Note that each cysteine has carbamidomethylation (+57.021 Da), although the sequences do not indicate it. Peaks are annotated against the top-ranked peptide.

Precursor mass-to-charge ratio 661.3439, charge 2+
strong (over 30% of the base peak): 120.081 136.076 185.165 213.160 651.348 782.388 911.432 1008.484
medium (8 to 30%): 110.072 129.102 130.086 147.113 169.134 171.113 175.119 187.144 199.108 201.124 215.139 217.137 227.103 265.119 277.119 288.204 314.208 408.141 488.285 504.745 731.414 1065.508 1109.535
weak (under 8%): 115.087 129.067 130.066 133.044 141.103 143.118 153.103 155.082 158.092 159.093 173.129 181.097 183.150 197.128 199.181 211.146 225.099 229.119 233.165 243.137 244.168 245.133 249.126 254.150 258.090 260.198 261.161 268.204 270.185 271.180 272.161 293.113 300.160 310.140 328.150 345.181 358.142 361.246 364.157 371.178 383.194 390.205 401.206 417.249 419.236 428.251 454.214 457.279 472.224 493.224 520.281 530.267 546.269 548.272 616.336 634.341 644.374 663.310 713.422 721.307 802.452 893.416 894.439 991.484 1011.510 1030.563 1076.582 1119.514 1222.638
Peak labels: 175.119 (y1+), 288.204 (y2+), 417.249 (y3+), 488.285 (y4+), 651.348 (y5+), 782.388 (y6+), 911.432 (y7+), 1008.484 (y8+), 504.745 (y8++), 1109.535 (y9+), 213.160 (b2+), 314.208 (b3+), 158.092 (y1-NH3+), 271.180 (y2-NH3+), 893.416 (y7-H2O+), 546.269 (y9-H2O++), 185.165 (a2+), 171.113 (internal TP-CO), 181.097 (internal TP-H2O), 187.144 (internal LT-CO), 197.128 (internal LT-H2O), 199.108 (internal TP), 215.139 (internal LT), 227.103 (internal PE), 310.140 (internal TPE-H2O), 328.150 (internal TPE), 358.142 (internal PEM), 136.076 (imm Y)
Suggested sequence: VLTPEMYAELR (prob. 0.99)
Chemical formula: C59H96N14O18S | Error: -1.2 ppm | Matched intensity: 60% | Bonds covered: 9 of 10 | Precursor neutral mass: 1320.673 Da

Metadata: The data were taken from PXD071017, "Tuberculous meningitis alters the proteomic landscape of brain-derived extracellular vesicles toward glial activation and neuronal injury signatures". organism=Oryctolagus cuniculus. Recorded for this sample: material: brain-derived extracellular vesicles. Proteins were cut into peptides with trypsin. Instrument of acquisition: Orbitrap Exploris 240.